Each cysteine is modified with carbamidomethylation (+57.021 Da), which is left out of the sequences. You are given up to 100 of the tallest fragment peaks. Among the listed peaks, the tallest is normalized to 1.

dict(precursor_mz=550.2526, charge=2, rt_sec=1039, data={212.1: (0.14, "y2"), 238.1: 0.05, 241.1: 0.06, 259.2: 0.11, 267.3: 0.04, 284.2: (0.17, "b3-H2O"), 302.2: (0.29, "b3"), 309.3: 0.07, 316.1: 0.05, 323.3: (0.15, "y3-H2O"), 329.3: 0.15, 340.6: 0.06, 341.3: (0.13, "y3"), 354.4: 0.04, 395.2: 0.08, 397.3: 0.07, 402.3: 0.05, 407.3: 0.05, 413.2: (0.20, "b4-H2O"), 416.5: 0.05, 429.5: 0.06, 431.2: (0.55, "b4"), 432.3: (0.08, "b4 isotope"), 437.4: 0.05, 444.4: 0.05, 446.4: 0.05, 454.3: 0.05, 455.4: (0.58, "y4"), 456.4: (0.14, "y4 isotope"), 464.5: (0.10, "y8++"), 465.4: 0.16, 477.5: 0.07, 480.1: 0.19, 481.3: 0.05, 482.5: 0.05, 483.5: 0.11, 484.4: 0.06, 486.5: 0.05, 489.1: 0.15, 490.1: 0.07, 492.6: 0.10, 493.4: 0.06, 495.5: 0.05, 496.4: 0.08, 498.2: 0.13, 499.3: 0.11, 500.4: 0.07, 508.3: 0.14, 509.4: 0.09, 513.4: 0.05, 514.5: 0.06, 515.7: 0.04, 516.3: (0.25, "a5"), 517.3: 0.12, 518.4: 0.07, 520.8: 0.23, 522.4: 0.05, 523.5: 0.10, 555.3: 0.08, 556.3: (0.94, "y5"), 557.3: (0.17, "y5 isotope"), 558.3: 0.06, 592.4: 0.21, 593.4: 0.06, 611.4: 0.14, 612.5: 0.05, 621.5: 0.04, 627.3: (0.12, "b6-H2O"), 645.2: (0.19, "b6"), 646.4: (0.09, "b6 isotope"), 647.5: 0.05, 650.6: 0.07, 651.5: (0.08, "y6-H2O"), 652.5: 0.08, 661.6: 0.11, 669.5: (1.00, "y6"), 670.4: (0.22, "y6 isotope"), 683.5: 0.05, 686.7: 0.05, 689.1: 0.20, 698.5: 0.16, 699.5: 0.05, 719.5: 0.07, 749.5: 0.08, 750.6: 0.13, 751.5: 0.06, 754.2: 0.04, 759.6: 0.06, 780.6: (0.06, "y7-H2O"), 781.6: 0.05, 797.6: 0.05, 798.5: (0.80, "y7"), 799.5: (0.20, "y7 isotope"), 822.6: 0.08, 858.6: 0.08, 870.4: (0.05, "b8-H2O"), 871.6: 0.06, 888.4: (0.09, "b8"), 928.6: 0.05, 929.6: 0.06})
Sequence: DGEEITNEGK(+8.01) [99%]
Modifications: a heavy SILAC label on K10 | Chemical formula: C37[13C]6H70N10[15N]2O21 | Matched intensity: 53% | Source protein: Proline and serine-rich protein 1 (Proser1, Q5PRE5) | Position in protein: 167-176 | Neutral mass: 1098.491 Da | Order taken from the database: D1-G2, G9-K10

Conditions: Sample from Mus musculus. Experimental condition: material: embryonic stem cells; silac mix: empty vector IP (light) vs Tet1 FLAG IP (heavy). The peptides result from digestion with trypsin. Acquisition: CID on LTQ Orbitrap Velos. Fragment tolerance: 0.5 m/z.